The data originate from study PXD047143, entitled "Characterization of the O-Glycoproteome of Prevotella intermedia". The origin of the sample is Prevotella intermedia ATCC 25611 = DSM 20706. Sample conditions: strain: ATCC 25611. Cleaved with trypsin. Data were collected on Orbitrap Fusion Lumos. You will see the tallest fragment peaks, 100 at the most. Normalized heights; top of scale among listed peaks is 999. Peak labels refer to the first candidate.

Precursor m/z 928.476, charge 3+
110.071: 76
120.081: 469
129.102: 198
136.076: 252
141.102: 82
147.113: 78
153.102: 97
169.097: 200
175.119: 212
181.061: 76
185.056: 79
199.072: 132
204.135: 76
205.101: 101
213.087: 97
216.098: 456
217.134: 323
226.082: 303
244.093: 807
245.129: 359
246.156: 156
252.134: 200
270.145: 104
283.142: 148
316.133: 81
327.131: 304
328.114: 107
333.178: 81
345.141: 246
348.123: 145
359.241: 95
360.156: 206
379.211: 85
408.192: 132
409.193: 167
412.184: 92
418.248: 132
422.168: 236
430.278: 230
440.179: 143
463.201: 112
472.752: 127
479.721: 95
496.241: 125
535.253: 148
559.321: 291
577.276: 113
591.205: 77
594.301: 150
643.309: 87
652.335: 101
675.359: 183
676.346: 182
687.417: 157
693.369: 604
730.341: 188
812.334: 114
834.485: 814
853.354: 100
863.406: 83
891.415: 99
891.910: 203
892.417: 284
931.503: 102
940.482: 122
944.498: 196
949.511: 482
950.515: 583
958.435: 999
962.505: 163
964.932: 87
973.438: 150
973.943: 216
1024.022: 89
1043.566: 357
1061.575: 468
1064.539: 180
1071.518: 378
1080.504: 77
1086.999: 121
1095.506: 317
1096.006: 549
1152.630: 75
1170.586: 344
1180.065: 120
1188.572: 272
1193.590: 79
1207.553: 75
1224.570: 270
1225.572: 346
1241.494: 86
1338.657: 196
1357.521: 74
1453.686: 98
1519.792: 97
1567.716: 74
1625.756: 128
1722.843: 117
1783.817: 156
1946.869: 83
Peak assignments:
- y1 +K, 147.113
- y3 +AD, 333.178
- y4 +Y, 496.241
- y5 +F, 643.309
- y6 +S, 730.341
- y8 +PM, 958.435
- y8^2, 479.721
- y9 +L, 1071.518
- y10 +V, 1170.586
- b5, 577.276
- b6 +V, 676.346
- y1-H2O, 129.102
- y16-NH3, 1722.843
- imm H, 110.071
- imm F, 120.081
- imm Y, 136.076
Peptide call: [Gln->pyro-Glu]-QLHSQVPATVPANSSIVLPMSFYADK
Certainty: 0.90
Intensity explained: 19% | Bonds covered: 10 of 25 | Residues whose order the peaks leave open: Q1-Q5, P7-I16, P19-M20, A24-D25
Likely also present: NETMDPFYGTGNDIC[Carbamidomethyl]DDFKEALAR [z=3] - y1 175.119, b2 244.093, y2 246.156, b3 345.141, y3 359.241, y4 430.278, y5 559.321, b5 591.205, y6 687.417, y7 834.485, y8 949.511, y9 1064.539, y10 1224.570